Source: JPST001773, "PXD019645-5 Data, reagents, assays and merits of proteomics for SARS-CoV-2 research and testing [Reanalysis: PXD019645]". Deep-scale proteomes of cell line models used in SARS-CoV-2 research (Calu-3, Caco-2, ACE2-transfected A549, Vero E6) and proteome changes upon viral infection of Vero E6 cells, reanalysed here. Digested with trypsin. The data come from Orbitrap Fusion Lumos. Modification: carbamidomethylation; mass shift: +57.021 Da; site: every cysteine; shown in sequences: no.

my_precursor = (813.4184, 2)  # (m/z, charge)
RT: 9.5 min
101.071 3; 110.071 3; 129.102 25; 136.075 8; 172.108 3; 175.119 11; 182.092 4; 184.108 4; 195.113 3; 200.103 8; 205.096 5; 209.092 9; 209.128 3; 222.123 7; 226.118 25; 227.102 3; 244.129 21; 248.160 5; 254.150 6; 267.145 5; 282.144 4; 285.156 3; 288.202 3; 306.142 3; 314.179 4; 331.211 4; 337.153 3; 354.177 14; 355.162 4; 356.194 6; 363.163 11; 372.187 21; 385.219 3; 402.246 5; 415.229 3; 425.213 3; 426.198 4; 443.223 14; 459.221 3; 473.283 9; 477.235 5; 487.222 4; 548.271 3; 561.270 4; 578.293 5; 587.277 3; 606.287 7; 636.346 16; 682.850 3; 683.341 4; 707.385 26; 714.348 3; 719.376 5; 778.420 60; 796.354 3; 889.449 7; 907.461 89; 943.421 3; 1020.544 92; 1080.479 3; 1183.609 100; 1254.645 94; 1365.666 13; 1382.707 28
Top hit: DKQAYLEAAYAAGVR
Confidence: 0.99
Alternatives: none close
Monoisotopic mass: 1624.8209 Da | Explained intensity: 85% | Backbone bonds with an ion: 12 of 14 | Measured neutral mass: 1624.822 Da
Peak assignments: 175.119 -> y(1); 331.211 -> y(3); 402.246 -> y(4); 473.283 -> y(5); 636.346 -> y(6); 707.385 -> y(7); 778.420 -> y(8); 907.461 -> y(9); 1020.544 -> y(10); 1183.609 -> y(11); 1254.645 -> y(12); 1382.707 -> y(13); 244.129 -> b(2); 372.187 -> b(3); 443.223 -> b(4); 606.287 -> b(5); 719.376 -> b(6); 314.179 -> y(3)-NH3; 385.219 -> y(4)-NH3; 889.449 -> y(9)-H2O; 1365.666 -> y(13)-NH3; 682.850 -> y(13)-H2O²⁺; 683.341 -> y(13)-NH3²⁺; 226.118 -> b(2)-H2O; 227.102 -> b(2)-NH3; 354.177 -> b(3)-H2O; 355.162 -> b(3)-NH3; 425.213 -> b(4)-H2O; 426.198 -> b(4)-NH3; 415.229 -> a(4); 578.293 -> a(5); 172.108 -> QA-CO internal; 200.103 -> QA internal; 306.142 -> AAY internal; 363.163 -> QAY internal; 477.235 -> AYLE internal; 101.071 -> Imm-Q; 136.075 -> Imm-Y